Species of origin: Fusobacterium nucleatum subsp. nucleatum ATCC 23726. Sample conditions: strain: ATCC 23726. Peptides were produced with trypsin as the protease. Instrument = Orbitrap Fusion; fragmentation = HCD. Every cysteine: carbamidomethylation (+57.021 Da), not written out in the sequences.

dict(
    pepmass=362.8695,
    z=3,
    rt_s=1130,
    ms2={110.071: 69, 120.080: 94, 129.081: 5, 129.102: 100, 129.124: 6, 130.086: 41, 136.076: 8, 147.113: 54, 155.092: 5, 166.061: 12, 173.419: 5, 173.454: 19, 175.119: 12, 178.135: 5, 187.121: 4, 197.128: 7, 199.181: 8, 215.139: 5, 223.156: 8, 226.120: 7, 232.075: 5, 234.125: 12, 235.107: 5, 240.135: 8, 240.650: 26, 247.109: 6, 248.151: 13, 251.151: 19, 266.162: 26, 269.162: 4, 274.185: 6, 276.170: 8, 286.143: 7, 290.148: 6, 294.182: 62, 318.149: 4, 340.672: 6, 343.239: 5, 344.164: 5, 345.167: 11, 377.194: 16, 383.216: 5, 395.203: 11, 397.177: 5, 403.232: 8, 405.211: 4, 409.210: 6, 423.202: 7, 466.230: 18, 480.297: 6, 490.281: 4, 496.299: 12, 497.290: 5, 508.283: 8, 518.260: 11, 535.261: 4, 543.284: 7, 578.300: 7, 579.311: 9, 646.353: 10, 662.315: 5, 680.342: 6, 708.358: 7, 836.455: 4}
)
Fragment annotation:
  147.11 y1
  294.18 y2
  409.21 y3
  466.23 y4
  579.31 y5
  708.36 y6
  836.46 y7
  251.15 b2
  508.28 b4
  129.10 y1-H2O
  130.09 y1-NH3
  276.17 y2-H2O
  490.28 b4-H2O
  223.16 a2
  480.30 a4
  266.16 internal-HK
  286.14 internal-IGD
  377.19 internal-HKE-H2O
  395.20 internal-HKE
  110.07 imm(H)
  120.08 imm(F)
Proposed peptide: IHKEIGDFK (0.99)
Formula: C50H79N13O14
Matched intensity: 64%
Cleavages seen: 7 of 8
From protein: Heptosyltransferase (HMPREF0397_0069, D5RA34)
Protein positions: 237-245
Taxon: Fusobacterium nucleatum
Neutral mass: 1085.587 Da